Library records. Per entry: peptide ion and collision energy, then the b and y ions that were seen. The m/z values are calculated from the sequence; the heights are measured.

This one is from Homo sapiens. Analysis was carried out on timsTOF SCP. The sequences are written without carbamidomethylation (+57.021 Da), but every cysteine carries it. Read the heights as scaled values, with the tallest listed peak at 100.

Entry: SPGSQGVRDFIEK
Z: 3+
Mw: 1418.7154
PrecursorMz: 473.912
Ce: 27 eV
mz: [276.155,385.201,442.715,536.308,546.296,572.791,589.812,618.323,666.849,807.436]
intensity: [41,100,57,32,53,53,42,90,74,25]
ann: ["y2","b8²⁺","b9²⁺","y4","y9²⁺","b11²⁺","y10²⁺","y11²⁺","y12²⁺","y6"]

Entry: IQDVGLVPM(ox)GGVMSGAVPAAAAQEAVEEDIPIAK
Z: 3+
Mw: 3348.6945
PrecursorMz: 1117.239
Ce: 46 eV
mz: [357.177,428.287,456.245,513.267,541.371,607.319,626.351,656.398,706.867,725.419,785.440,861.949,911.483,914.483,1013.551,1084.589,1182.619,1213.631,1313.149,1313.659,1412.727,1627.818]
intensity: [61,62,47,62,65,53,14,36,84,64,45,79,49,100,56,29,29,6,15,33,49,51]
ann: ["b3","y4","b4","b5","y5","y11²⁺","b6","y6","y13²⁺","b7","y7","y17²⁺","y18²⁺","y8","y9","y10","b12","y11","y27²⁺","b13","y13","b17"]

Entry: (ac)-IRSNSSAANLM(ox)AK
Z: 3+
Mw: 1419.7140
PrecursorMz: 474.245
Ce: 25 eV
mz: [218.150,239.638,344.175,367.697,472.233,478.269,511.750,513.278,687.342,734.387]
intensity: [50,65,100,73,41,25,41,20,47,45]
ann: ["y2","y4²⁺","b6²⁺","y7²⁺","b9²⁺","y4","y10²⁺","b4","b6","y7"]

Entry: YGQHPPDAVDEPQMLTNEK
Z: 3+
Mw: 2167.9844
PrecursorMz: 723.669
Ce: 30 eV
mz: [349.151,390.198,398.175,433.693,480.745,483.227,486.210,491.246,540.741,545.266,583.262,602.779,604.330,605.262,652.314,653.789,680.315,717.818,735.371,783.338,795.342,839.880,863.429,866.379,890.404,960.482,965.448,974.957,1080.474,1089.525,1204.551,1209.517]
intensity: [12,28,28,17,100,47,30,91,42,24,26,31,43,9,20,31,18,27,28,27,17,34,7,32,48,47,29,23,23,23,21,22]
ann: ["b3","y3","b7²⁺","b8²⁺","y8²⁺","b9²⁺","b4","y4","b10²⁺","y9²⁺","b5","y10²⁺","y5","b11²⁺","y11²⁺","b12²⁺","b6","b13²⁺","y6","b14²⁺","b7","b15²⁺","y7","b8","b16²⁺","y8","b9","y17²⁺","b10","y9","y10","b11"]

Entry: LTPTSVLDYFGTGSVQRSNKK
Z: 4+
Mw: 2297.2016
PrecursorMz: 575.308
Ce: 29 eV
mz: [413.239,500.271,502.286,552.810,581.320,599.340,654.855,712.424,736.386,793.900,850.442,859.511,899.976,943.492,946.543,990.514,994.016,1104.612,1161.633]
intensity: [31,25,54,54,100,22,67,44,47,48,66,42,11,33,32,19,44,19,27]
ann: ["b4","b5","y9²⁺","y10²⁺","y11²⁺","b6","y12²⁺","b7","y13²⁺","y14²⁺","y15²⁺","y7","y16²⁺","y17²⁺","y8","b9","y18²⁺","y10","y11"]